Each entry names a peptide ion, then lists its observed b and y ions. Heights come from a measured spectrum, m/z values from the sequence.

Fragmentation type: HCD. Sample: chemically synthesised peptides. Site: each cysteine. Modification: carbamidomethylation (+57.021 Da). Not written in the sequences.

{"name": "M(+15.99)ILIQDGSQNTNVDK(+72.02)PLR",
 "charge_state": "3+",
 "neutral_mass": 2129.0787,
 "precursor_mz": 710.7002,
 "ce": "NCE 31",
 "mass": [175.12,193.13,261.13,288.20,293.19,374.21,385.26,400.24,487.29,507.78,585.37,615.35,700.40,787.40,799.47,874.43,913.51,978.49,1014.56,1116.54,1128.60,1217.58,1331.63,1343.69,1515.74],
 "int": [1000,31,629,63,33,937,727,106,193,40,492,93,933,37,513,43,323,38,298,130,141,10,39,6,14],
 "ann": ["y(1)","y(3) 2+","b(2)","y(2)","y(4) 2+","b(3)","y(3)","y(6) 2+","b(4)","y(8) 2+","y(4)","b(5)","y(5)","b(7)","y(6)","b(8)","y(7)","b(17) 2+","y(8)","b(10)","y(9)","b(11)","b(12)","y(11)","y(13)"]}

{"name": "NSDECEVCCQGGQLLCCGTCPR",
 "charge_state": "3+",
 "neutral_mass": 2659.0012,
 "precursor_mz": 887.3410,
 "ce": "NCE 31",
 "mass": [175.12,202.08,272.17,317.11,432.20,446.15,455.67,533.25,590.27,606.18,735.23,750.30,834.29,910.33,913.86,994.32,1023.42,1136.50,1154.35,1264.56,1282.41,1321.58,1378.60,1506.66,1524.51],
 "int": [261,385,480,38,352,252,182,116,246,148,184,280,62,1000,19,93,581,457,34,38,26,198,111,133,65],
 "ann": ["y(1)","b(2)","y(2)","b(3)","y(3)","b(4)","y(7) 2+","y(4)","y(5)","b(5)","b(6)","y(6)","b(7)","y(7)","y(15) 2+","b(8)","y(8)","y(9)","b(9)","y(10)","b(10)","y(11)","y(12)","y(13)","b(13)"]}

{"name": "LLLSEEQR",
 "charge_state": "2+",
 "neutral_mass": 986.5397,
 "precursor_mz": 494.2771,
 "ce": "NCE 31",
 "mass": [175.12,227.18,303.18,340.26,381.19,427.29,432.22,437.74,561.26,648.29,685.38,761.38,874.46],
 "int": [603,671,149,41,56,15,122,74,277,741,24,1000,141],
 "ann": ["y(1)","b(2)","y(2)","b(3)","y(6) 2+","b(4)","y(3)","y(7) 2+","y(4)","y(5)","b(6)","y(6)","y(7)"]}

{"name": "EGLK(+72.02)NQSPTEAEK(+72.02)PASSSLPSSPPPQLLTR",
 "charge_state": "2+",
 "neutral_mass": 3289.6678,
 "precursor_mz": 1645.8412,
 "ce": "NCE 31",
 "mass": [175.12,276.17,389.25,500.27,502.33,614.31,727.45,824.50,829.41,921.55,1008.58,1185.57,1192.67,1227.59,1305.75,1331.15,1556.74,1566.85,1734.94,1811.87,1935.05],
 "int": [620,141,284,41,43,87,87,383,68,892,173,58,1000,59,70,15,167,103,216,49,24],
 "ann": ["y(1)","y(2)","y(3)","b(4)","y(4)","b(5)","y(6)","y(7)","b(7)","y(8)","y(9)","b(22) 2+","y(11)","b(11)","y(12)","b(25) 2+","b(13)","y(15)","y(17)","b(16)","y(18)"]}

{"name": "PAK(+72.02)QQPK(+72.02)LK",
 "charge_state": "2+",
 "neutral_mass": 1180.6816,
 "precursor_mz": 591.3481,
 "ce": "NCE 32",
 "mass": [147.11,169.10,260.20,279.19,361.70,369.21,460.31,461.75,497.27,507.30,518.30,542.82,557.37,625.33,685.42,722.38,813.48,922.50,1013.60,1035.58,1084.64],
 "int": [548,413,298,32,11,693,126,41,288,176,62,27,1000,346,178,55,507,219,629,27,510],
 "ann": ["y(1)","b(2)","y(2)","y(4) 2+","b(6) 2+","b(3)","y(3)","b(7) 2+","b(4)","y(7) 2+","b(8) 2+","y(8) 2+","y(4)","b(5)","y(5)","b(6)","y(6)","b(7)","y(7)","b(8)","y(8)"]}

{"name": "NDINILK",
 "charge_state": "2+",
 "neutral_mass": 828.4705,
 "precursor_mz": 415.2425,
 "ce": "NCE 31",
 "mass": [147.11,230.08,260.20,300.71,343.16,358.22,373.28,457.20,487.32,570.29,600.41,683.37,715.43],
 "int": [896,416,717,40,259,9,245,89,1000,44,662,19,349],
 "ann": ["y(1)","b(2)","y(2)","y(5) 2+","b(3)","y(6) 2+","y(3)","b(4)","y(4)","b(5)","y(5)","b(6)","y(6)"]}

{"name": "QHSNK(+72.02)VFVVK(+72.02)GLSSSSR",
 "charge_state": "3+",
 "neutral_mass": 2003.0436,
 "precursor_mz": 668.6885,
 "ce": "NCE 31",
 "mass": [175.12,262.13,266.12,334.16,349.18,353.16,383.70,436.22,447.24,457.23,467.20,496.77,506.76,523.25,546.31,556.30,636.33,667.32,669.37,693.35,766.38,784.93,893.47,913.45,915.47,992.54,1012.52,1091.61,1111.59,1238.67,1368.73],
 "int": [229,102,33,43,37,2,71,77,108,76,35,70,25,207,27,37,120,60,1000,593,83,24,224,145,17,178,151,44,104,15,2],
 "ann": ["y(1)","y(5) 2+","b(2)","b(5) 2+","y(3)","b(3)","b(6) 2+","y(4)","y(8) 2+","b(7) 2+","b(4)","y(9) 2+","b(8) 2+","y(5)","y(10) 2+","b(9) 2+","y(6)","b(5)","y(12) 2+","y(7)","b(6)","b(13) 2+","y(8)","b(7)","b(16) 2+","y(9)","b(8)","y(10)","b(9)","y(11)","b(11)"]}

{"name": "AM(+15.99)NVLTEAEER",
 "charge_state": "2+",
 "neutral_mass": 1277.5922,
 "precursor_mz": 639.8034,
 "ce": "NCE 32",
 "mass": [175.12,219.08,304.16,333.12,432.19,433.20,504.24,545.28,633.28,646.32,734.33,775.37,847.42,946.48,1060.53,1104.49],
 "int": [155,452,138,448,259,60,168,18,164,15,519,4,1000,140,466,1],
 "ann": ["y(1)","b(2)","y(2)","b(3)","b(4)","y(3)","y(4)","b(5)","y(5)","b(6)","y(6)","b(7)","y(7)","y(8)","y(9)","b(10)"]}

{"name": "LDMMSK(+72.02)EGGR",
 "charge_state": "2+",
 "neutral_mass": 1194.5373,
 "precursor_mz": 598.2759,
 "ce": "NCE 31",
 "mass": [175.12,229.12,232.14,289.16,353.18,360.16,389.68,418.20,418.70,484.22,491.20,578.23,618.32,705.35,778.35,836.39,907.39,967.43,1082.46],
 "int": [91,512,53,230,30,286,5,199,48,71,29,4,196,1000,1,515,1,371,319],
 "ann": ["y(1)","b(2)","y(2)","y(3)","y(6) 2+","b(3)","b(6) 2+","y(4)","y(7) 2+","y(8) 2+","b(4)","b(5)","y(5)","y(6)","b(6)","y(7)","b(7)","y(8)","y(9)"]}

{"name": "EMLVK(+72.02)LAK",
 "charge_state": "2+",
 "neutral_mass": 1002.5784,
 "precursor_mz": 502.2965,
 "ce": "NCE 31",
 "mass": [147.11,218.15,261.09,266.18,315.71,331.23,337.18,372.25,374.17,429.24,437.78,531.35,630.42,743.50,874.54],
 "int": [404,303,200,3,74,316,10,88,43,32,22,1000,736,613,28],
 "ann": ["y(1)","y(2)","b(2)","y(4) 2+","y(5) 2+","y(3)","b(5) 2+","y(6) 2+","b(3)","b(7) 2+","y(7) 2+","y(4)","y(5)","y(6)","y(7)"]}

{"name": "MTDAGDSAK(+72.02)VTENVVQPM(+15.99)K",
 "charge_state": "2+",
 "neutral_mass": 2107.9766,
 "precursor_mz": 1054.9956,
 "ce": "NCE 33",
 "mass": [147.11,233.10,348.12,419.16,618.33,960.48,1518.78,1633.81],
 "int": [127,67,327,121,1000,149,73,55],
 "ann": ["y(1)","b(2)","b(3)","b(4)","y(5)","y(8)","y(13)","y(14)"]}

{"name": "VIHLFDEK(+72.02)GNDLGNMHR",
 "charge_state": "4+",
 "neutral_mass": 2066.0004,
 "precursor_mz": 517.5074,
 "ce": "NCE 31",
 "mass": [175.12,213.16,307.65,350.22,352.19,364.19,405.20,421.70,443.22,448.21,463.30,478.72,504.26,507.23,557.26,607.29,614.28,725.40,727.37,727.37,842.39,859.40,1013.46],
 "int": [1000,33,5,135,28,28,58,24,54,13,84,86,31,127,49,42,218,19,20,20,39,24,19],
 "ann": ["y(1)","b(2)","y(5) 2+","b(3)","b(8) 3+","y(6) 2+","y(10) 3+","y(7) 2+","y(3)","y(11) 3+","b(4)","y(8) 2+","b(13) 3+","y(9) 2+","y(4)","y(10) 2+","y(5)","b(6)","y(6)","b(12) 2+","y(7)","y(14) 2+","y(9)"]}

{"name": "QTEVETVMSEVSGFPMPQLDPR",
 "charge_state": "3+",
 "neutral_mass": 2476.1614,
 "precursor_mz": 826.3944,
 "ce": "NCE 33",
 "mass": [175.12,272.17,363.20,477.25,628.34,725.39,856.43,953.49,1100.56,1157.58,1244.61,1343.68,1559.75],
 "int": [72,1000,70,30,28,285,51,735,43,92,160,37,21],
 "ann": ["y(1)","y(2)","y(6) 2+","y(8) 2+","y(5)","y(6)","y(7)","y(8)","y(9)","y(10)","y(11)","y(12)","y(14)"]}